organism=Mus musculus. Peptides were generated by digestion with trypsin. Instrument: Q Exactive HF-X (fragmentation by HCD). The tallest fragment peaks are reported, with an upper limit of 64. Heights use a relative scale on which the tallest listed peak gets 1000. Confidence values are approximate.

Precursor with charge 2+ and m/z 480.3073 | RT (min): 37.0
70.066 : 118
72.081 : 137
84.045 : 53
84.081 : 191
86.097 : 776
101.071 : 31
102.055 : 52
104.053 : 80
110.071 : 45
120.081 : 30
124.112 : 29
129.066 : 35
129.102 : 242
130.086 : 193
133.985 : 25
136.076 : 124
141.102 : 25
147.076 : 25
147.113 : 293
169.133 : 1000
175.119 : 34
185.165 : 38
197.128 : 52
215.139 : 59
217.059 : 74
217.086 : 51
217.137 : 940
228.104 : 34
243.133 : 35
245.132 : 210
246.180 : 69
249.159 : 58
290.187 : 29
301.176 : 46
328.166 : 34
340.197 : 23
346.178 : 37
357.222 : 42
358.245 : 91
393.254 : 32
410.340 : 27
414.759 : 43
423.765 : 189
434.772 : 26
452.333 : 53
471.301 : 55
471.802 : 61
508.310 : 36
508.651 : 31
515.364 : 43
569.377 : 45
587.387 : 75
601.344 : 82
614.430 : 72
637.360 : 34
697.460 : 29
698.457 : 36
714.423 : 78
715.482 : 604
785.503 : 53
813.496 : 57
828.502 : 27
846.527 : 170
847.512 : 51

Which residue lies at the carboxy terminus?
Lysine (K)

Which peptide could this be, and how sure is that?
LMTVRIVK 99%

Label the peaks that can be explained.
a2 = 217.137 | imm. L/I = 86.097 | y6 = 715.482 | y1 = 147.113 | y1-H2O = 129.102 | b2 = 245.132 | y1-NH3 = 130.086 | imm. K-NH3 = 84.081 | y7^2 = 423.765 | y7 = 846.527 | imm. V = 72.081 | y6^2 = 358.245 | b5 = 601.344 | imm. M = 104.053 | b6 = 714.423 | y5 = 614.430 | y2 = 246.180 | prec-NH3^2 = 471.802 | b7 = 813.496 | prec-H2O^2 = 471.301 | a7 = 785.503 | b5^2 = 301.176 | y4 = 515.364 | y7-H2O^2 = 414.759 | int(TVR) = 357.222 | b3 = 346.178 | y6-NH3 = 698.457 | b3-H2O = 328.166 | y6-H2O = 697.460 | y7-H2O = 828.502

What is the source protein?
Small ribosomal subunit protein uS7 (Rps5, P97461), residues 87 to 94.

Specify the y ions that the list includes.
y1, y2, y4, y5, y6 and y7.

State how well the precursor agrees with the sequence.
The calculated m/z comes out at 480.3072, for an error of +0.3 ppm.

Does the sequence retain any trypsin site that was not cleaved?
Yes, 1; the enzyme did not cut after R5.